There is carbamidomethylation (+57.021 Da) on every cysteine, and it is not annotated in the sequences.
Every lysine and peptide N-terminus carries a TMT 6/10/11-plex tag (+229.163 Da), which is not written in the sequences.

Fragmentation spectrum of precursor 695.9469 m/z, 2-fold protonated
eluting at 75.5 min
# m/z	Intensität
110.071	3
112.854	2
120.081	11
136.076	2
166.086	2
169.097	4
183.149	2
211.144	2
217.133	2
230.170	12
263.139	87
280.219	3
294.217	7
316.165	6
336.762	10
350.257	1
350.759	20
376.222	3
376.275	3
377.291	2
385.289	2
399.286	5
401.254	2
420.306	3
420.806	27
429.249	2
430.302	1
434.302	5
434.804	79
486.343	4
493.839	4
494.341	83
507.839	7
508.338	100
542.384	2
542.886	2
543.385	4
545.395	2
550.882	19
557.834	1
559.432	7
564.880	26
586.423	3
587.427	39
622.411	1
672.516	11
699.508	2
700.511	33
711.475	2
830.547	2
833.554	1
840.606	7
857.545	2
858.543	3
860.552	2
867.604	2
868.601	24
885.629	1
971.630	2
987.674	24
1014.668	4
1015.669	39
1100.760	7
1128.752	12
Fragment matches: 166.09 y1, 263.14 y2, 376.22 y3, 587.43 b1, 700.51 b2, 868.60 b4, 434.80 b4^2+, 1015.67 b5, 508.34 b5^2+, 1128.75 b6, 564.88 b6^2+, 559.43 a1, 672.52 a2, 840.61 a4, 987.67 a5, 1100.76 a6, 169.10 int PA, 183.15 int IP-CO, 211.14 int IP, 316.17 int PAF, 429.25 int IPAF, 120.08 imm(F), 230.17 cleaved tag
Likeliest peptide: KIPAFLPF
P(correct): 99%
Alternatives: none close
Mods: only the fixed ones | Molecular formula: C65[13C]8H113N11[15N]2O13 | Precursor error: +0.2 ppm | Share of listed intensity explained: 68% | Backbone bonds with an ion: 6 of 7 | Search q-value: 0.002 | Cleavage: one end was not made by the enzyme

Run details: Sample species: Mus musculus. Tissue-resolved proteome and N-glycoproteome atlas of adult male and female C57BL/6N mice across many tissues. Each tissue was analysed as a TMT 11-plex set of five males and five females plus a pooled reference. The sample: strain: C57BL/6N; sex: male and female mixed in TMT set. Enzyme used for proteolysis: trypsin. Fragment spectra were generated by HCD and measured on Orbitrap Exploris 240.